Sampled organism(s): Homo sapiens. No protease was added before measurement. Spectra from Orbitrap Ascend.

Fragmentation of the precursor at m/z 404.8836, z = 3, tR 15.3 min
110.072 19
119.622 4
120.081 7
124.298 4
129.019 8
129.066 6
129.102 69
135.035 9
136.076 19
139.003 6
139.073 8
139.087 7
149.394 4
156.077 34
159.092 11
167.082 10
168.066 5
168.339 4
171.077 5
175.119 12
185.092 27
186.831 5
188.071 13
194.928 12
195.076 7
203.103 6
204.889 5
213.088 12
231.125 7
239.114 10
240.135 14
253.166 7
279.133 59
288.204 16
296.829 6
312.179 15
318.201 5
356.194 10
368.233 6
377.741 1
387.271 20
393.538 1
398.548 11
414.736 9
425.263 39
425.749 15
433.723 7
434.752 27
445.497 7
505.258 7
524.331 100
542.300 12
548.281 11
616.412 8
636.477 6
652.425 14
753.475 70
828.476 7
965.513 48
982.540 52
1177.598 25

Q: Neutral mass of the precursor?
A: The expression (m/z − 1.00728) × 3 evaluates to 1211.629 Da.

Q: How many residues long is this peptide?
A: 10 amino acid residues.

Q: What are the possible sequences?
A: ETNDTKVLRH
Chance of being right: 99%
Not ruled out: none close

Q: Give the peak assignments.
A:
y4+: 524.33
y6+: 753.48
y8+: 982.54
y8-NH3+: 965.51
y3+: 425.26
y1+: 156.08
y7++: 434.75
imm(H): 110.07
y7-H2O++: 425.75
y2+: 312.18
y5+: 652.43
y9++: 542.30
b2-H2O+: 213.09
y6-H2O++: 368.23
a2+: 203.10
y5-NH3++: 318.20